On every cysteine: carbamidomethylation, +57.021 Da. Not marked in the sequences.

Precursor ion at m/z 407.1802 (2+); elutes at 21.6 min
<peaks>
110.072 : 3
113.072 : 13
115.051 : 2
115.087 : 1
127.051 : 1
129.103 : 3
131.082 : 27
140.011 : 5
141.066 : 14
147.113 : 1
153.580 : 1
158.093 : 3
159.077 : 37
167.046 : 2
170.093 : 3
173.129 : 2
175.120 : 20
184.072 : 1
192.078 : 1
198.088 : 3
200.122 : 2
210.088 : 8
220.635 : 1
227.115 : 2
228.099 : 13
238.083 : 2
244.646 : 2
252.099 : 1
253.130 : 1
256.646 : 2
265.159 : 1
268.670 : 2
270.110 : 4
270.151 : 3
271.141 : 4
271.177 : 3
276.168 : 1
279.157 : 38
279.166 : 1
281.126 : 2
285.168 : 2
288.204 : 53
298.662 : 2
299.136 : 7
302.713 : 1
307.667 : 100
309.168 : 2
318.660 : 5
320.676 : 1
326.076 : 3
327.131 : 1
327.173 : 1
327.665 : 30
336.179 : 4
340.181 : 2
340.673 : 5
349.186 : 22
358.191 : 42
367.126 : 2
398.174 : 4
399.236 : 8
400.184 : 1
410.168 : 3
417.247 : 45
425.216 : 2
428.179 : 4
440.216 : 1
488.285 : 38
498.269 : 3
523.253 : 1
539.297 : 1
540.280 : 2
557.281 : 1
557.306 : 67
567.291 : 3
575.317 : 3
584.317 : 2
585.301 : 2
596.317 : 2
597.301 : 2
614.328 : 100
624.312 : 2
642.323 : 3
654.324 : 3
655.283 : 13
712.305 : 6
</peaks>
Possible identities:
* TGS[+79.9663]AELR (prob. 0.75)
* TGS[+79.9663]AEIR (prob. 0.25)
Leucine and isoleucine cannot be told apart here.
Measured neutral mass: 812.346 Da
Annotation, taking the likeliest candidate:
ion	m/z
y_6-98^2	307.667
y_6-98	614.328
y_5-98	557.306
y_2	288.204
y_3	417.247
p-98^2	358.191
y_4	488.285
y_5-98^2	279.157
b_2	159.077
a_2	131.082
y_1	175.120
b_2-18	141.066
y_5	655.283
b_3-98	228.099
y_3-18	399.236
b_4-98	299.136
y_6	712.305
b_5-98	428.179
p-18^2	398.174
b_3	326.076
y_1-17	158.093
y_2-17	271.177
y_4^2	244.646

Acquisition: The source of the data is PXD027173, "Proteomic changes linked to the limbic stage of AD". The sample was prepared from Homo sapiens. Sample details: material: brain tissue, perirhinal cortex; clinical group: Alzheimer's disease (Braak stage III-IV); extract: Fe(III)-IMAC phosphopeptide enrichment. Enzyme: trypsin. Mass spectrometer: Q Exactive HF. Fragmentation method: HCD.